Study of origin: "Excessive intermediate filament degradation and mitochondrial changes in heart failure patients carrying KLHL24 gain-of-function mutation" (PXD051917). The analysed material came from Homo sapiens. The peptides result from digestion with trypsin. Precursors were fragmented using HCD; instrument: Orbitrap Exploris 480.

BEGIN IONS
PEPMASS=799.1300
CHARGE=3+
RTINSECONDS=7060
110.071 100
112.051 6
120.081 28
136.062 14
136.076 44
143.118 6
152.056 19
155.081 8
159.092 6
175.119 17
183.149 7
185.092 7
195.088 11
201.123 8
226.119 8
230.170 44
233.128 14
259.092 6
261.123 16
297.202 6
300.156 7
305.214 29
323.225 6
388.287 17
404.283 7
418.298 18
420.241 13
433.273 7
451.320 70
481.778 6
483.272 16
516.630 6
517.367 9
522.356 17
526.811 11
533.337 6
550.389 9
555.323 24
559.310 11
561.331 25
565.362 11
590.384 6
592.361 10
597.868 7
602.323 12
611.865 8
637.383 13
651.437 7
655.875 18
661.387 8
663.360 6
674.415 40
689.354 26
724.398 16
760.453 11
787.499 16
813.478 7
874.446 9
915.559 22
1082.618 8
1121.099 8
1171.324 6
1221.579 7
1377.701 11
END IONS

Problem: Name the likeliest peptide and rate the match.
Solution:
#1 (tmtpro)-GAGALLQHGLVNFTFNK(tmtpro) 0.99

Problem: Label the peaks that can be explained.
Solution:
110.07 imm H
120.08 imm F
305.21 tag ion
433.27 b_2
451.32 y_1
526.81 b_8++
533.34 a_4
555.32 b_9++
561.33 b_4
565.36 y_2
611.87 b_10++
674.42 b_5
787.50 b_6
813.48 y_4
915.56 b_7

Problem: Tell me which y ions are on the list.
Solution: y1, y2 and y4.

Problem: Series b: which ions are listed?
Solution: b2, b4, b5, b6, b7, b8, b9 and b10.

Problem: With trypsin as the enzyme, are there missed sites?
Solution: Zero.

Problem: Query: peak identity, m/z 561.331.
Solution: Ion: b_4. m/z: 561.331. Corresponds to the first 4 residues (GAGA), charge 1+.